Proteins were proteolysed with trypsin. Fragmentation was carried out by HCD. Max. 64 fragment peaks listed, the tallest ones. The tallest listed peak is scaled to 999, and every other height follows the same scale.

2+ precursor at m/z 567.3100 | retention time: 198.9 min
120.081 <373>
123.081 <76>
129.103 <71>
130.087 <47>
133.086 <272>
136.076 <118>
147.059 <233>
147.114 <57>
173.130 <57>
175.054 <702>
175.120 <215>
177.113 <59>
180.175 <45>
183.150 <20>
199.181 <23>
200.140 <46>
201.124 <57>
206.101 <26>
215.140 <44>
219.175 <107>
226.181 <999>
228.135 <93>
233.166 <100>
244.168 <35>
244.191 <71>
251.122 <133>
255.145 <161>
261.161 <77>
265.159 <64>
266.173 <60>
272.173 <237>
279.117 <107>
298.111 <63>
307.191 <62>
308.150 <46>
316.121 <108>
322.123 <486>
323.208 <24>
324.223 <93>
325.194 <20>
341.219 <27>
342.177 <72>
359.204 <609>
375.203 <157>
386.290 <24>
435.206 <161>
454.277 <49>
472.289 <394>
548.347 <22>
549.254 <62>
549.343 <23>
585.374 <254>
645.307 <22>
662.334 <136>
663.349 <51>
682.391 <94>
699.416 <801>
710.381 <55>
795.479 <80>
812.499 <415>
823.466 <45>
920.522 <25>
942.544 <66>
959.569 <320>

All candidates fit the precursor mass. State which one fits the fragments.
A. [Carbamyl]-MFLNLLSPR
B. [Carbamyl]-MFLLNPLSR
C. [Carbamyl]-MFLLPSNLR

A, namely [Carbamyl]-MFLNLLSPR. Matched b and y fragment ions: 13 for A, 9 for B and 7 for C.

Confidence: 99%
Fragment annotation: 120.08 immonium F, 147.06 a1+, 173.13 int LS-CO, 175.05 b1+, 175.12 y1+, 201.12 int LS, 228.14 y4-NH3++, 233.17 int FL-CO, 255.15 y2-NH3+, 261.16 int FL, 272.17 y2+, 322.12 b2+, 341.22 int LNL, 342.18 y3-NH3+, 359.20 y3+, 375.20 int FLN, 435.21 b3+, 454.28 y4-H2O+, 472.29 y4+, 549.25 b4+, 585.37 y5+, 645.31 b5-NH3+, 662.33 b5+, 682.39 y6-NH3+, 699.42 y6+, 795.48 y7-NH3+, 812.50 y7+, 942.54 y8-NH3+, 959.57 y8+